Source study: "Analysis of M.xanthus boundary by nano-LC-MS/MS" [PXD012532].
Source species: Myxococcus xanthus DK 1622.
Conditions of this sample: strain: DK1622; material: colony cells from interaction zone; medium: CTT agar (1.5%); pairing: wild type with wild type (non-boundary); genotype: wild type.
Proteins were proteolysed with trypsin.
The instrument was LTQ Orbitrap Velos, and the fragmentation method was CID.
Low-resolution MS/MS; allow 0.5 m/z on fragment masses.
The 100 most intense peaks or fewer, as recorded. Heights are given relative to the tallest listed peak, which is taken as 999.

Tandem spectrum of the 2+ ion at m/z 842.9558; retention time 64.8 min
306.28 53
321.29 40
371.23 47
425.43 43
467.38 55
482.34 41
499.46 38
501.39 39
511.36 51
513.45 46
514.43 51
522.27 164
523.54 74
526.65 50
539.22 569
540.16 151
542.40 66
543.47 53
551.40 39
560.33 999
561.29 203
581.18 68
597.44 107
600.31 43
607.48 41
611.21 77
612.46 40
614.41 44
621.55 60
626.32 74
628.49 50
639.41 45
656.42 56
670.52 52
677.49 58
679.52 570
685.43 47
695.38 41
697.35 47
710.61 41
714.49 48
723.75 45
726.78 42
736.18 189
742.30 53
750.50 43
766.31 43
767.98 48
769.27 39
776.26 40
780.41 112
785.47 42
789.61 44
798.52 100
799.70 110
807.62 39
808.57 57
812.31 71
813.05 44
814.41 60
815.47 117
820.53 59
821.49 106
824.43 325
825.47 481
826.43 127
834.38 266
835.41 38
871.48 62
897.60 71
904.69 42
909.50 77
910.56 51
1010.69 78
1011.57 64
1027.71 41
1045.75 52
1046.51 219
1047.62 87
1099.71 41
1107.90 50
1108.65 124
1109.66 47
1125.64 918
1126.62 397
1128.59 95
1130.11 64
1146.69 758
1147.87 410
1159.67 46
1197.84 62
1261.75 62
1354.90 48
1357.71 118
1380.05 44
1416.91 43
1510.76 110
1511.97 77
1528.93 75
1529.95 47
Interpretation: RGPIDTGSLLDANTVR
Confidence in the match: 99%
Next best: none in contention
Modified residues: none | Theoretical neutral mass: 1683.8904 Da | Precursor error: +3.9 ppm | Share of listed intensity explained: 47% | Backbone bonds with an ion: 6 of 15 | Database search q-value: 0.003 | From protein: Lipoprotein (MXAN_7039, Q1CWS1) | Location: 348-363 | Protein's organism: Myxococcus xanthus | Precursor neutral mass: 1683.897 Da
Annotated peaks: 511.36: a5 | 522.27: b5-NH3 | 539.22: b5 | 540.16: b5 isotope | 542.40: y5-H2O | 560.33: y5 | 561.29: y5 isotope | 697.35: b7 | 766.31: b8-H2O | 897.60: b9 | 1010.69: b10 | 1011.57: b10 isotope | 1108.65: b11-NH3 | 1109.66: b11-NH3 isotope | 1125.64: b11 | 1126.62: b11 isotope | 1128.59: y11-H2O | 1146.69: y11 | 1147.87: y11 isotope | 1357.71: y13-NH3 | 1510.76: b15